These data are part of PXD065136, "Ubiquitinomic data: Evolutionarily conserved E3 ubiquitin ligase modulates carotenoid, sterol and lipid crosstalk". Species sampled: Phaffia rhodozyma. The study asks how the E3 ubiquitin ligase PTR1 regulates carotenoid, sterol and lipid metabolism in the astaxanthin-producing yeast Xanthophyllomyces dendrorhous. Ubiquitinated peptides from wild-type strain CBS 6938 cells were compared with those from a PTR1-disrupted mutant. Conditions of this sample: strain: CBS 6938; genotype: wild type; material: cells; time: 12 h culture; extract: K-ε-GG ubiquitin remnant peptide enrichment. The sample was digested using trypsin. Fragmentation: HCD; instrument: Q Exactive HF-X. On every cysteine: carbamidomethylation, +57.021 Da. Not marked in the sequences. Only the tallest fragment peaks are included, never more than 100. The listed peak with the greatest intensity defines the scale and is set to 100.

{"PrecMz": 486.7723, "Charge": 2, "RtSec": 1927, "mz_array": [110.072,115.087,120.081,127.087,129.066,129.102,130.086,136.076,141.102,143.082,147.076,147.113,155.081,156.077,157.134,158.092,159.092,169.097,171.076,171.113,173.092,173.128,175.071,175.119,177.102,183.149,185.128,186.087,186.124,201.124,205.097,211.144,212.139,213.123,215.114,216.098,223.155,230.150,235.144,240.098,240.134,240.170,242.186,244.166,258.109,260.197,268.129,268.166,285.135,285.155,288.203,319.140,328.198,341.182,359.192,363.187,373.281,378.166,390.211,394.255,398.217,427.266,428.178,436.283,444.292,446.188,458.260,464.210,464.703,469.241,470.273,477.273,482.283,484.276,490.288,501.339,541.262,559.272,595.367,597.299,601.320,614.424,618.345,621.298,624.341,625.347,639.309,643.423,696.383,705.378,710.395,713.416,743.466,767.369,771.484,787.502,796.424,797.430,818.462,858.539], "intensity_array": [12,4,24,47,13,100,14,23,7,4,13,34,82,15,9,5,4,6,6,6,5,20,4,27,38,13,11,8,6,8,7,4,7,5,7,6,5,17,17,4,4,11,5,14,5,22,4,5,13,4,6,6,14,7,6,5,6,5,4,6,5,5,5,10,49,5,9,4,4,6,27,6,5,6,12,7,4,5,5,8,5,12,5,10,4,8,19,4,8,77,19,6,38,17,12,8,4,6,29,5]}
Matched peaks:
127.087 → a2+
129.102 → y1-H2O+
130.086 → y1-NH3+
147.113 → y1+
155.081 → b2+
240.170 → a3+
242.186 → y2-H2O+
260.197 → y2+
268.166 → b3+
446.188 → int SQTE
458.260 → y8++
490.288 → y4+
601.320 → y5-NH3+
618.345 → y5+
705.378 → y6+
818.462 → y7+
Rank 1: GPISQTELK (high)
PTMs: none | Theoretical neutral mass: 971.5288 Da | Matched intensity: 36% | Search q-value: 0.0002 | Species: Phaffia rhodozyma | Stretches of unproven order: T6-E7
Probable second peptide in the scan: TKEAVALLK (2+), giving b2+ 230.150, b3+ 359.192, y3+ 373.281, y6+ 614.424, b7+ 713.416, y7+ 743.466